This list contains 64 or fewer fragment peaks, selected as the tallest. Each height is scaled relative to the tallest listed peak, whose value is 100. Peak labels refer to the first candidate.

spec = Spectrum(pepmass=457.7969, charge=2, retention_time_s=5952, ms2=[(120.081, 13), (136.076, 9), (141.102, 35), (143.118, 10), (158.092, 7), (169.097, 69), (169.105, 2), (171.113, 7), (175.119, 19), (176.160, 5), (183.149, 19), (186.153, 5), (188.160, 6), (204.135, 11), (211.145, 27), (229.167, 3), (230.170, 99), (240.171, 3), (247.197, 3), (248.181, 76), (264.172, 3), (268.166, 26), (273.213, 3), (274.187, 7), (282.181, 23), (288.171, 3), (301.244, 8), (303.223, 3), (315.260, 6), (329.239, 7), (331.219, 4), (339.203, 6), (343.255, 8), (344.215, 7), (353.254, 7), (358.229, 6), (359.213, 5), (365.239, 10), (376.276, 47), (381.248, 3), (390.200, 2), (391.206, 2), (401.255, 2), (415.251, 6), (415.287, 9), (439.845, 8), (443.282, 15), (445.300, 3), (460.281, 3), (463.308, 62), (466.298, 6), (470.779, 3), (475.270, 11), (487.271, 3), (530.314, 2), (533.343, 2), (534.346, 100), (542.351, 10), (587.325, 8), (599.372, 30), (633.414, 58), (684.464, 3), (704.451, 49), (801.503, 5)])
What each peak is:
y1 +K(tmt): 376.276
y2 +S: 463.308
y3 +A: 534.346
y4 +V: 633.414
y5 +A: 704.451
y6 +P: 801.503
y6^2: 401.255
b2 +LP: 211.145
b3 +A: 282.181
b4 +V: 381.248
y2-H2O: 445.300
y5-NH3^2: 344.215
b3-H2O: 264.172
a2: 183.149
a4: 353.254
int. PAV: 268.166
int. PAVA: 339.203
whole tag: 230.170
Peptide call: LPAVASK(tmt)
Match confidence: almost certain, 99%
Other candidates: none in contention
Modifications: a TMT 6/10/11-plex tag on K7 | Chemical formula: C39[13C]4H76N9[15N]O11 | Calculated mass: 913.5800 Da | Error: -0.8 ppm | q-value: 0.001 | Species: Homo sapiens | Order not shown by the fragments: none

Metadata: Species of origin: Homo sapiens. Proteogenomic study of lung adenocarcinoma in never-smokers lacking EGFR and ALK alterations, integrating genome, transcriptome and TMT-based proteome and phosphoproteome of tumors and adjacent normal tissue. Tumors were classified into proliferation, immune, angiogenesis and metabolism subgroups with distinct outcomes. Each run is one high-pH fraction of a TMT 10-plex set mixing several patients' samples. Sample conditions: material: lung tissue; clinical group: never-smoker lung adenocarcinoma without EGFR or ALK alteration; extract: tryptic peptides, high-pH reversed-phase fraction, global proteome; fraction: 17. Proteins were cut into peptides with trypsin. Spectra from Q Exactive, fragmentation method HCD.